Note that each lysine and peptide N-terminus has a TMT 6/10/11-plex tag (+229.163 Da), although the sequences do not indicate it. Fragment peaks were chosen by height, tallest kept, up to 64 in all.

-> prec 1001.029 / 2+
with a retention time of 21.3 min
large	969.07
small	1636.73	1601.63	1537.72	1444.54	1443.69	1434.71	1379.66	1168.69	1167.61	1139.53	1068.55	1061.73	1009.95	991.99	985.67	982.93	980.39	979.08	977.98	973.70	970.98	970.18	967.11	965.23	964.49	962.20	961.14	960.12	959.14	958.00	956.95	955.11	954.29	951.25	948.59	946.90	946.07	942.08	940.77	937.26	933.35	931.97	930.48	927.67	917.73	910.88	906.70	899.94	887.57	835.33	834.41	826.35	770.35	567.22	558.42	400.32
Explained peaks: b4 (558.42); y5 (567.22); y8 (834.41); y8 isotope (835.33); precursor-H2O 2+ (991.99); b12 (1068.55); b13 (1167.61); b13 isotope (1168.69); y17 (1443.69); y17 isotope (1444.54); y19 (1601.63)
Proposed peptide: AVGTPGGGGGGAVPGISAM(ox)SR
Chance of being right: 90%
Alternatives: none
Chemical formula: C80[13C]4H142N25[15N]O28S | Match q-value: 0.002 | From protein: Protein PRRC2A (PRRC2A, P48634)

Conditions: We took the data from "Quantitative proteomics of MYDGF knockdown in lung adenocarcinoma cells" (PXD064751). Species sampled: Homo sapiens. The sample was digested using trypsin. Fragmentation was carried out by CID, with Orbitrap Fusion Lumos as the instrument. Low-resolution MS/MS; allow 0.5 m/z on fragment masses.